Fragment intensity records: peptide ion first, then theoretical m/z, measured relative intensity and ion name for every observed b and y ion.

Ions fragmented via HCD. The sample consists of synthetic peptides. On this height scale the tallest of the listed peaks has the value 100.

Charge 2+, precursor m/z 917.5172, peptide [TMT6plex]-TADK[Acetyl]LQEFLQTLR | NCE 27
mz: 175.119 intensity: 23 assignment: y1; mz: 288.203 intensity: 6 assignment: y2; mz: 331.218 intensity: 21 assignment: b1; mz: 389.251 intensity: 10 assignment: y3; mz: 402.255 intensity: 15 assignment: b2; mz: 517.282 intensity: 100 assignment: b3; mz: 529.290 intensity: 6 assignment: b7 2+; mz: 602.824 intensity: 4 assignment: b8 2+; mz: 630.393 intensity: 6 assignment: y5; mz: 659.380 intensity: 4 assignment: y10 2+
mz: 687.387 intensity: 13 assignment: b4; mz: 773.919 intensity: 4 assignment: b11 2+; mz: 777.462 intensity: 14 assignment: y6; mz: 800.472 intensity: 17 assignment: b5; mz: 906.504 intensity: 8 assignment: y7; mz: 928.530 intensity: 10 assignment: b6; mz: 1034.563 intensity: 9 assignment: y8; mz: 1057.573 intensity: 11 assignment: b7; mz: 1147.647 intensity: 6 assignment: y9; mz: 1204.641 intensity: 5 assignment: b8
mz: 1317.753 intensity: 28 assignment: y10; mz: 1432.779 intensity: 4 assignment: y11; mz: 1503.817 intensity: 4 assignment: y12

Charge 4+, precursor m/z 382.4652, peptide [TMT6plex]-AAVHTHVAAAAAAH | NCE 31
mz: 156.077 intensity: 100 assignment: y1; mz: 185.098 intensity: 2 assignment: y4 2+; mz: 220.616 intensity: 2 assignment: y5 2+; mz: 227.114 intensity: 28 assignment: y2; mz: 256.135 intensity: 1 assignment: y6 2+; mz: 282.831 intensity: 11 assignment: b6 3+; mz: 298.151 intensity: 20 assignment: y3; mz: 301.207 intensity: 9 assignment: b1; mz: 304.690 intensity: 6 assignment: b4 2+; mz: 315.854 intensity: 4 assignment: b7 3+
mz: 339.533 intensity: 5 assignment: b8 3+; mz: 355.213 intensity: 9 assignment: b5 2+; mz: 363.212 intensity: 2 assignment: b9 3+; mz: 369.188 intensity: 28 assignment: y4; mz: 372.244 intensity: 15 assignment: b2; mz: 423.743 intensity: 85 assignment: b6 2+; mz: 440.225 intensity: 17 assignment: y5; mz: 457.928 intensity: 3 assignment: b13 3+; mz: 471.313 intensity: 16 assignment: b3; mz: 473.277 intensity: 30 assignment: b7 2+
mz: 508.796 intensity: 24 assignment: b8 2+; mz: 511.262 intensity: 12 assignment: y6; mz: 544.314 intensity: 15 assignment: b9 2+; mz: 579.833 intensity: 7 assignment: b10 2+; mz: 582.299 intensity: 5 assignment: y7; mz: 608.372 intensity: 13 assignment: b4; mz: 615.351 intensity: 2 assignment: b11 2+; mz: 709.419 intensity: 18 assignment: b5

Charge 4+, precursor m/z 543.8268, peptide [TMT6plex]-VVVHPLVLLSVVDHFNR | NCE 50
mz: 175.119 intensity: 25 assignment: y1; mz: 287.148 intensity: 10 assignment: y4 2+; mz: 289.162 intensity: 10 assignment: y2; mz: 329.239 intensity: 68 assignment: b1; mz: 332.721 intensity: 60 assignment: b4 2+; mz: 344.662 intensity: 3 assignment: y5 2+; mz: 381.247 intensity: 16 assignment: b5 2+; mz: 428.307 intensity: 99 assignment: b2; mz: 436.230 intensity: 24 assignment: y3; mz: 437.789 intensity: 29 assignment: b6 2+
mz: 487.323 intensity: 16 assignment: b7 2+; mz: 527.375 intensity: 100 assignment: b3; mz: 543.865 intensity: 3 assignment: b8 2+; mz: 573.289 intensity: 60 assignment: y4; mz: 664.434 intensity: 54 assignment: b4; mz: 688.316 intensity: 13 assignment: y5; mz: 787.385 intensity: 12 assignment: y6; mz: 886.453 intensity: 4 assignment: y7; mz: 973.485 intensity: 10 assignment: y8; mz: 1086.569 intensity: 5 assignment: y9
mz: 1199.653 intensity: 2 assignment: y10

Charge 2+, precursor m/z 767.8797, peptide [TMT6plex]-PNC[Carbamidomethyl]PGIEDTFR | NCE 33
mz: 175.119 intensity: 36 assignment: y1; mz: 322.187 intensity: 8 assignment: y2; mz: 327.223 intensity: 1 assignment: b1; mz: 423.235 intensity: 100 assignment: y3; mz: 441.266 intensity: 16 assignment: b2; mz: 538.262 intensity: 18 assignment: y4; mz: 601.297 intensity: 33 assignment: b3; mz: 667.305 intensity: 4 assignment: y5; mz: 698.349 intensity: 1 assignment: b4; mz: 755.371 intensity: 19 assignment: b5
mz: 780.389 intensity: 1 assignment: y6; mz: 837.410 intensity: 4 assignment: y7; mz: 868.455 intensity: 15 assignment: b6; mz: 934.463 intensity: 29 assignment: y8; mz: 997.497 intensity: 12 assignment: b7; mz: 1094.494 intensity: 6 assignment: y9; mz: 1112.524 intensity: 38 assignment: b8; mz: 1208.536 intensity: 4 assignment: y10; mz: 1213.572 intensity: 6 assignment: b9

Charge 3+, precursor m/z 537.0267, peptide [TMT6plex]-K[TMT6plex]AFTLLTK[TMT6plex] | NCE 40
mz: 294.218 intensity: 25 assignment: b1 2+; mz: 329.736 intensity: 37 assignment: b2 2+; mz: 376.276 intensity: 47 assignment: y1; mz: 402.773 intensity: 6 assignment: y5 2+; mz: 403.270 intensity: 58 assignment: b3 2+; mz: 453.794 intensity: 100 assignment: b4 2+; mz: 477.323 intensity: 90 assignment: y2; mz: 510.336 intensity: 75 assignment: b5 2+; mz: 566.878 intensity: 32 assignment: b6 2+; mz: 587.428 intensity: 15 assignment: b1
mz: 590.407 intensity: 59 assignment: y3; mz: 617.402 intensity: 10 assignment: b7 2+; mz: 658.465 intensity: 9 assignment: b2; mz: 703.492 intensity: 30 assignment: y4; mz: 804.539 intensity: 28 assignment: y5; mz: 805.534 intensity: 23 assignment: b3; mz: 906.581 intensity: 19 assignment: b4; mz: 951.608 intensity: 14 assignment: y6; mz: 1019.665 intensity: 17 assignment: b5; mz: 1022.645 intensity: 17 assignment: y7
mz: 1132.749 intensity: 10 assignment: b6; mz: 1233.797 intensity: 3 assignment: b7

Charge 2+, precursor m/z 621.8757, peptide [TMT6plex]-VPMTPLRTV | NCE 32
mz: 219.134 intensity: 4 assignment: y2; mz: 329.239 intensity: 100 assignment: b1; mz: 375.235 intensity: 1 assignment: y3; mz: 457.760 intensity: 2 assignment: y8 2+; mz: 512.812 intensity: 15 assignment: b7 2+; mz: 557.332 intensity: 3 assignment: b3; mz: 563.336 intensity: 3 assignment: b8 2+; mz: 585.372 intensity: 4 assignment: y5; mz: 658.380 intensity: 13 assignment: b4; mz: 686.420 intensity: 3 assignment: y6
mz: 817.460 intensity: 2 assignment: y7; mz: 868.516 intensity: 3 assignment: b6; mz: 914.513 intensity: 78 assignment: y8

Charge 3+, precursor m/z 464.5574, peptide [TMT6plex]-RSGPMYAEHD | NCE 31
mz: 265.666 intensity: 1 assignment: b3 2+; mz: 271.104 intensity: 14 assignment: y2; mz: 379.713 intensity: 3 assignment: b5 2+; mz: 400.146 intensity: 1 assignment: y3; mz: 461.244 intensity: 10 assignment: b6 2+; mz: 471.183 intensity: 3 assignment: y4; mz: 496.763 intensity: 23 assignment: b7 2+; mz: 561.284 intensity: 100 assignment: b8 2+; mz: 629.814 intensity: 1 assignment: b9 2+; mz: 634.247 intensity: 3 assignment: y5
mz: 758.418 intensity: 1 assignment: b5; mz: 992.518 intensity: 1 assignment: b7

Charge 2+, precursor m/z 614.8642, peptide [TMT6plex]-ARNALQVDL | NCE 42
mz: 132.102 intensity: 13 assignment: y1; mz: 247.129 intensity: 20 assignment: y2; mz: 301.207 intensity: 5 assignment: b1; mz: 321.698 intensity: 26 assignment: b4 2+; mz: 346.197 intensity: 1 assignment: y3; mz: 378.240 intensity: 30 assignment: b5 2+; mz: 442.269 intensity: 100 assignment: b6 2+; mz: 457.308 intensity: 5 assignment: b2; mz: 491.803 intensity: 12 assignment: b7 2+; mz: 549.317 intensity: 42 assignment: b8 2+
mz: 571.351 intensity: 5 assignment: b3; mz: 642.388 intensity: 11 assignment: b4; mz: 755.473 intensity: 25 assignment: b5; mz: 883.531 intensity: 19 assignment: b6; mz: 982.600 intensity: 1 assignment: b7; mz: 1097.626 intensity: 2 assignment: b8

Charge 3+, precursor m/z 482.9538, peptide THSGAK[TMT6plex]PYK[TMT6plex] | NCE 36
mz: 239.114 intensity: 48 assignment: b2; mz: 326.146 intensity: 4 assignment: b3; mz: 376.276 intensity: 27 assignment: y1; mz: 406.235 intensity: 3 assignment: b6 2+; mz: 497.328 intensity: 9 assignment: y4 2+; mz: 532.847 intensity: 4 assignment: y5 2+; mz: 539.339 intensity: 5 assignment: y2; mz: 561.358 intensity: 37 assignment: y6 2+; mz: 604.874 intensity: 100 assignment: y7 2+; mz: 636.392 intensity: 37 assignment: y3
mz: 811.462 intensity: 4 assignment: b6

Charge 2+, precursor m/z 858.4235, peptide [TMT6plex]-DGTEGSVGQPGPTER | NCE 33
mz: 175.119 intensity: 37 assignment: y1; mz: 304.162 intensity: 5 assignment: y2; mz: 345.197 intensity: 100 assignment: b1; mz: 402.219 intensity: 10 assignment: b2; mz: 405.209 intensity: 3 assignment: y3; mz: 502.262 intensity: 10 assignment: y4; mz: 503.266 intensity: 16 assignment: b3; mz: 559.283 intensity: 6 assignment: y5; mz: 632.309 intensity: 36 assignment: b4; mz: 656.336 intensity: 76 assignment: y6
mz: 689.330 intensity: 9 assignment: b5; mz: 776.362 intensity: 22 assignment: b6; mz: 784.395 intensity: 7 assignment: y7; mz: 841.416 intensity: 29 assignment: y8; mz: 875.431 intensity: 30 assignment: b7; mz: 932.452 intensity: 21 assignment: b8; mz: 940.485 intensity: 10 assignment: y9; mz: 1027.517 intensity: 4 assignment: y10; mz: 1060.511 intensity: 91 assignment: b9; mz: 1084.538 intensity: 35 assignment: y11
mz: 1213.581 intensity: 7 assignment: y12; mz: 1214.585 intensity: 11 assignment: b11; mz: 1314.628 intensity: 5 assignment: y13; mz: 1371.650 intensity: 44 assignment: y14; mz: 1541.728 intensity: 9 assignment: b14

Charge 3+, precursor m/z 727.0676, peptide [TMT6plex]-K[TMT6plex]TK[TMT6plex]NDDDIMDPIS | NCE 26
mz: 219.134 intensity: 2 assignment: y2; mz: 316.187 intensity: 29 assignment: y3; mz: 431.214 intensity: 6 assignment: y4; mz: 637.905 intensity: 10 assignment: b5 2+; mz: 695.419 intensity: 8 assignment: b6 2+; mz: 752.932 intensity: 19 assignment: b7 2+; mz: 809.474 intensity: 12 assignment: b8 2+; mz: 874.995 intensity: 21 assignment: b9 2+; mz: 932.508 intensity: 100 assignment: b10 2+; mz: 981.034 intensity: 6 assignment: b11 2+

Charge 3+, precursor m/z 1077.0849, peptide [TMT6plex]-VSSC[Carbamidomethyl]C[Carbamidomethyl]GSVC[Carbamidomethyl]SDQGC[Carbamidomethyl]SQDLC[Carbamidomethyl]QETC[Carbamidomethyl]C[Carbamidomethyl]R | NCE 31
mz: 175.119 intensity: 7 assignment: y1; mz: 329.239 intensity: 12 assignment: b1; mz: 335.150 intensity: 10 assignment: y2; mz: 495.180 intensity: 28 assignment: y3; mz: 503.303 intensity: 7 assignment: b3; mz: 596.228 intensity: 47 assignment: y4; mz: 663.333 intensity: 16 assignment: b4; mz: 725.271 intensity: 29 assignment: y5; mz: 823.364 intensity: 15 assignment: b5; mz: 853.329 intensity: 43 assignment: y6
mz: 880.385 intensity: 24 assignment: b6; mz: 967.417 intensity: 65 assignment: b7; mz: 1013.360 intensity: 100 assignment: y7; mz: 1066.486 intensity: 83 assignment: b8; mz: 1126.444 intensity: 45 assignment: y8; mz: 1226.516 intensity: 42 assignment: b9; mz: 1241.471 intensity: 49 assignment: y9; mz: 1313.549 intensity: 15 assignment: b10; mz: 1369.529 intensity: 21 assignment: y10; mz: 1428.576 intensity: 34 assignment: b11
mz: 1456.561 intensity: 33 assignment: y11; mz: 1556.634 intensity: 19 assignment: b12; mz: 1613.656 intensity: 8 assignment: b13; mz: 1673.614 intensity: 23 assignment: y13

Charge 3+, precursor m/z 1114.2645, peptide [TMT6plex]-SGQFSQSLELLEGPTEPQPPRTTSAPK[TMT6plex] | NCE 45
mz: 316.202 intensity: 10 assignment: y4 2+; mz: 317.202 intensity: 35 assignment: b1; mz: 374.224 intensity: 38 assignment: b2; mz: 376.276 intensity: 27 assignment: y1; mz: 473.328 intensity: 90 assignment: y2; mz: 502.282 intensity: 100 assignment: b3; mz: 544.366 intensity: 13 assignment: y3; mz: 592.353 intensity: 10 assignment: y9 2+; mz: 631.398 intensity: 11 assignment: y4; mz: 649.351 intensity: 55 assignment: b4
mz: 704.909 intensity: 13 assignment: y11 2+; mz: 732.445 intensity: 10 assignment: y5; mz: 736.383 intensity: 39 assignment: b5; mz: 833.493 intensity: 10 assignment: y6; mz: 864.441 intensity: 41 assignment: b6; mz: 896.991 intensity: 5 assignment: y15 2+; mz: 951.473 intensity: 48 assignment: b7; mz: 1064.557 intensity: 22 assignment: b8; mz: 1086.647 intensity: 5 assignment: y8; mz: 1183.700 intensity: 14 assignment: y9
mz: 1193.600 intensity: 47 assignment: b9; mz: 1306.684 intensity: 11 assignment: b10; mz: 1408.811 intensity: 16 assignment: y11